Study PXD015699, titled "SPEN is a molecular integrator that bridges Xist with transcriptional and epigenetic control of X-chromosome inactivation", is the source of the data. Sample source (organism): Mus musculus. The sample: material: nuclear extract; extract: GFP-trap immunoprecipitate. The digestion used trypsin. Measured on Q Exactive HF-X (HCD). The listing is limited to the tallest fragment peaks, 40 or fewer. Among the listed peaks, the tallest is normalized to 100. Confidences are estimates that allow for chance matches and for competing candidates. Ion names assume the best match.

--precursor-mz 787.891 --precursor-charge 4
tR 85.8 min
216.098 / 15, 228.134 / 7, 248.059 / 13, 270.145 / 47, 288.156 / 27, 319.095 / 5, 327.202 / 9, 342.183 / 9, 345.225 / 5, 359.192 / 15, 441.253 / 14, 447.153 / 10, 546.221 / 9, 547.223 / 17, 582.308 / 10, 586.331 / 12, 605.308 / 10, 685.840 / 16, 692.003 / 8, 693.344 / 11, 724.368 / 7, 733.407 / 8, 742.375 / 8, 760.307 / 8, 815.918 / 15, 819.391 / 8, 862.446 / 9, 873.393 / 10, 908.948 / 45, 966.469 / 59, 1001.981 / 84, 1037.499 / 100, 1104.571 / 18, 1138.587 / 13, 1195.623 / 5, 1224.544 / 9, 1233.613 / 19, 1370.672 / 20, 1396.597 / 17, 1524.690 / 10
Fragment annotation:
y4: 582.308
y9: 1224.544
y11 +GD: 1396.597
y12 +K: 1524.690
y13²⁺ +I: 819.391
y17³⁺: 693.344
y19²⁺ +VV: 1138.587
b2 +NT: 216.098
b7: 760.307
b8 +L: 873.393
Peptide candidates: {"NTESDVNLVVPLMVIKGDHEFNDYMIR": "90%"}
Theoretical neutral mass: 3147.5369 Da | Bond coverage: 9 of 26 | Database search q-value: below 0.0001 | From protein: Cap-specific mRNA (nucleoside-2'-O-)-methyltransferase 1 (Cmtr1, Q9DBC3) | Position in protein: 471-497 | Organism: Mus musculus | Measured neutral mass: 3147.535 Da